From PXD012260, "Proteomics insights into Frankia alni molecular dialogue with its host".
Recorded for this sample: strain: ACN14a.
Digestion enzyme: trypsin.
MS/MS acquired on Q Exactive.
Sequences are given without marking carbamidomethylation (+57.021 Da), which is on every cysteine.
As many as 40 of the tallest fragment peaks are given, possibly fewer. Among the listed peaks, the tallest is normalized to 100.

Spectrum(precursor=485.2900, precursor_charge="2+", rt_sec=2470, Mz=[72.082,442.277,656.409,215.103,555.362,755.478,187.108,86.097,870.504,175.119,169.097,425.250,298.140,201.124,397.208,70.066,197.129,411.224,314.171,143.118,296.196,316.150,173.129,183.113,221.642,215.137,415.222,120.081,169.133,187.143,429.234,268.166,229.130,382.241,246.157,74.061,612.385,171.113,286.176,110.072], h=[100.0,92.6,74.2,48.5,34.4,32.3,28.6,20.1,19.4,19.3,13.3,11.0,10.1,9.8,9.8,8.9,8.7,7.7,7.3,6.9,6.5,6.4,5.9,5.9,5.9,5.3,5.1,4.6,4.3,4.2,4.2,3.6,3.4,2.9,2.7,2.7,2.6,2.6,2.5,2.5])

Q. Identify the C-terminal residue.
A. Arginine [R].

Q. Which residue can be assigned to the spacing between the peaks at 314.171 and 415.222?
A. The match is threonine (T): gap 101.051, residue mass 101.048.

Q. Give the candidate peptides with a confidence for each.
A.
1. VDVTLPVAR (99%)

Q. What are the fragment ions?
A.
175.119,y1
246.157,y2
442.277,y4
221.642,y4²⁺
555.362,y5
656.409,y6
755.478,y7
870.504,y8
215.103,b2
314.171,b3
415.222,b4
229.130,y2-NH3
425.250,y4-NH3
397.208,b4-H2O
187.108,a2
286.176,a3
143.118,VA-CO internal
169.133,PV-CO internal
171.113,VA internal
173.129,VT-CO internal
183.113,VT-H2O internal
187.143,TL-CO internal
197.129,PV internal
201.124,VT internal
215.137,TL internal
268.166,PVA internal
298.140,DVT-H2O internal
316.150,DVT internal
429.234,DVTL internal
70.066,imm P
72.082,imm V
74.061,imm T
86.097,imm L/I